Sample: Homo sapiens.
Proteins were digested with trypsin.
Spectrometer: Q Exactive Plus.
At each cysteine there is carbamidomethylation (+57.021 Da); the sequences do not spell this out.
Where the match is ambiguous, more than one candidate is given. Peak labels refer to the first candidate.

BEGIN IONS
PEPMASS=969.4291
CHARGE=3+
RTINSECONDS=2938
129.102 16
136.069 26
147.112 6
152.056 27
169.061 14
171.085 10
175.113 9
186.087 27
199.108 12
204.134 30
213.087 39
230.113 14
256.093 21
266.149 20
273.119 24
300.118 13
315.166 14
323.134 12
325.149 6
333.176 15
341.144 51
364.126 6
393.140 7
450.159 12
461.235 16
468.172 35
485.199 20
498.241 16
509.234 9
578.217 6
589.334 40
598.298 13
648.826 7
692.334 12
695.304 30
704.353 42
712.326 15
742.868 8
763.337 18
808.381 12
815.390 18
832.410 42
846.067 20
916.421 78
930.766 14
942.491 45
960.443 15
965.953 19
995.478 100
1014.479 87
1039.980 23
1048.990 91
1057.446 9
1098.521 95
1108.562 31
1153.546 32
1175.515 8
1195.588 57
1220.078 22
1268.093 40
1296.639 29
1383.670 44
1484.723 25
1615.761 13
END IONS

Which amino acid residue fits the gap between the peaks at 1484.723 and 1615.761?
Subtraction gives 131.038, which matches the residue mass of methionine (M) (131.040).

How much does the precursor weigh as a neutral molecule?
2905.265 Da [(m/z − 1.00728) × 3].

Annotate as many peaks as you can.
y1 +K at 147.11; y2 +G at 204.13; y3 +E at 333.18; y4 +Q at 461.24; y5 +K at 589.33; y6 +D at 704.35; y7 +Q at 832.41; y8 +Y at 995.48; y8(2+) at 498.24; y9 +L at 1108.56; y10 +S at 1195.59; y10(2+) at 598.30; y11 +T at 1296.64; y11(2+) at 648.83; y12 +S at 1383.67; y12(2+) at 692.33; y13 +T at 1484.72; y13(2+) at 742.87; y14 +M at 1615.76; y14(2+) at 808.38; y16(2+) +SE at 916.42; y17(2+) +V at 965.95; y18(2+) +P at 1014.48; b2 +QG at 186.09; b3 +S at 273.12; b5 +PD at 485.20; b7 +QV at 712.33; y1-H2O at 129.10; y3-H2O at 315.17; y7-NH3 at 815.39; y19-H3PO4(2+) at 1048.99; y20-H3PO4(2+) at 1098.52; y22-H3PO4(2+) at 1220.08; b2-NH3 at 169.06; b3-NH3 at 256.09; b5-NH3 at 468.17; b7-NH3 at 695.30; internal PD at 213.09; internal SPD at 300.12; internal PDQ at 341.14; internal VS(+79.97)P at 364.13

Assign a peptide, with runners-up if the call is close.
QGSPDQVS(+79.97)PVSEMTSTSLYQDKQEGK
Assignment confidence: 0.99